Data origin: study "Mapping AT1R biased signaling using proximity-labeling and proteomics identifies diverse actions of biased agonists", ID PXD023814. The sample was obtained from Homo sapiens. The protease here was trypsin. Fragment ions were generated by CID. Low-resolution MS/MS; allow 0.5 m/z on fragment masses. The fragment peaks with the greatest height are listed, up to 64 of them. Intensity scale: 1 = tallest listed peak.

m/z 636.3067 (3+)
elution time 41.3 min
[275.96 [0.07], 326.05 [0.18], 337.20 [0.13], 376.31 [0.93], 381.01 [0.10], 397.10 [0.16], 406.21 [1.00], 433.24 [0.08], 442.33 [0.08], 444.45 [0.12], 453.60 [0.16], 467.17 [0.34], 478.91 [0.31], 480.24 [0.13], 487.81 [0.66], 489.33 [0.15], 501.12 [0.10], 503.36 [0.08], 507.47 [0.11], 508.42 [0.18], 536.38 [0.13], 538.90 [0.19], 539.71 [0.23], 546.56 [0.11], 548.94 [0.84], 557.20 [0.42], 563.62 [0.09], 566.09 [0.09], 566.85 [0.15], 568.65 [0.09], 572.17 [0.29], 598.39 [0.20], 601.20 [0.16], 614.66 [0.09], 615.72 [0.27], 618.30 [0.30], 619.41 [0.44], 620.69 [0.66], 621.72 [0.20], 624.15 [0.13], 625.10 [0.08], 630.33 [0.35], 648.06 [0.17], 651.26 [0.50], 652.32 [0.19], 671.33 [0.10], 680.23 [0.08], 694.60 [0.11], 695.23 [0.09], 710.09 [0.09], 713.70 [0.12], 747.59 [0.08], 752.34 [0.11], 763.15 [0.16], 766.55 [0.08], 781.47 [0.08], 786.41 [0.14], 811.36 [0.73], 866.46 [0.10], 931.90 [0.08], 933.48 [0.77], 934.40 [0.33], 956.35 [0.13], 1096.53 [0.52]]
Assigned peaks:
m/z 376.31: y1
m/z 536.38: y2
m/z 651.26: y3
m/z 811.36: y4
m/z 406.21: y4^2
m/z 487.81: y5^2
m/z 557.20: b3
m/z 671.33: b4
m/z 786.41: b5
m/z 933.48: b6
m/z 467.17: b6^2
m/z 1096.53: b7
m/z 548.94: b7^2
m/z 766.55: b10^2
m/z 539.71: b7-H2O^2
m/z 630.33: prec-H2O^3
m/z 652.32: y3 13C
m/z 934.40: b6 13C
Hits:
1) (+229.16)-DLVNDFYC(+57.02)DC(+57.02)K(+229.16), 0.99
Elemental formula: C77[13C]8H129N17[15N]2O26S2
Calculated monoisotopic mass: 1905.9007 Da
Protein's organism: Homo sapiens
Neutral mass: 1905.898 Da
Residues whose order the peaks leave open: D1-V3